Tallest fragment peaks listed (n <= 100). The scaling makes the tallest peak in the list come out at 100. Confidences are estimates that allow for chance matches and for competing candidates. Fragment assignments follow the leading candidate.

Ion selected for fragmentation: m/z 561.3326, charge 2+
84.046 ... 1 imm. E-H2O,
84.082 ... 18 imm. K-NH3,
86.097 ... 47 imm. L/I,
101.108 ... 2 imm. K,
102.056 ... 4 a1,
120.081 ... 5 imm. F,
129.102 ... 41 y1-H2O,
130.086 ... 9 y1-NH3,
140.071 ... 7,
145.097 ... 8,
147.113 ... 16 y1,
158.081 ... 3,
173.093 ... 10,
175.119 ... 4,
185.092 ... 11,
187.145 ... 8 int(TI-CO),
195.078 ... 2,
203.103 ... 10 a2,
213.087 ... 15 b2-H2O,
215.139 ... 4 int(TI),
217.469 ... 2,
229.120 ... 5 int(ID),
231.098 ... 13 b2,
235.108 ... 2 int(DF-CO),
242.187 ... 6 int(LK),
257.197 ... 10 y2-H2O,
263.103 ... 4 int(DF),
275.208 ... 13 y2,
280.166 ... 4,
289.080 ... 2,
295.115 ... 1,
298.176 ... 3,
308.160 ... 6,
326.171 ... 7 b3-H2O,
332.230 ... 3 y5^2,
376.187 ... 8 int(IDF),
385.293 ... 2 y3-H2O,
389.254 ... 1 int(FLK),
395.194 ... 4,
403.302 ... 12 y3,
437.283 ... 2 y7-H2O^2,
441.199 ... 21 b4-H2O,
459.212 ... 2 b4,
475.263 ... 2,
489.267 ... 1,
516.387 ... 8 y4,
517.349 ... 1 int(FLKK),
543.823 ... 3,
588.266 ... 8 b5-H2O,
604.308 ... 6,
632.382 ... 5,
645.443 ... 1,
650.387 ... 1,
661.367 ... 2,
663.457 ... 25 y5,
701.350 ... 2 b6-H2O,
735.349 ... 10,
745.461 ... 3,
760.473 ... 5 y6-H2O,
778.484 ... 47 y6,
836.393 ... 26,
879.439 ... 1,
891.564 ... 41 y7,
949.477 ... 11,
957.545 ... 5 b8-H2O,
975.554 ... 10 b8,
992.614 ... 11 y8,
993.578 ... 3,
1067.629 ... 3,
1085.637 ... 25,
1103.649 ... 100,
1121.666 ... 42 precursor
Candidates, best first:
1) ETIDFLKKK | very high
PTMs: none; Error: +1.3 ppm; Matched intensity: 65%; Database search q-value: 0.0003; Protein: Neuron navigator 1 (NAV1, Q8NEY1); Species: Homo sapiens; Residues the ladder does not order: none
Likely also present: TAITMENVSR, charge 2, m/z 561.29; its peaks: b2 173.093, y1 175.119, y4 475.263, y5 604.308, y6 735.349, y7 836.393, y8 949.477

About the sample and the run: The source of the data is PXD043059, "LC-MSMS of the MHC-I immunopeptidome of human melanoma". Taxonomy: Homo sapiens. Recorded for this sample: extract: MHC class I immunoprecipitated peptides. No protease was added before measurement. The experiment used orbitrap as its mass spectrometer.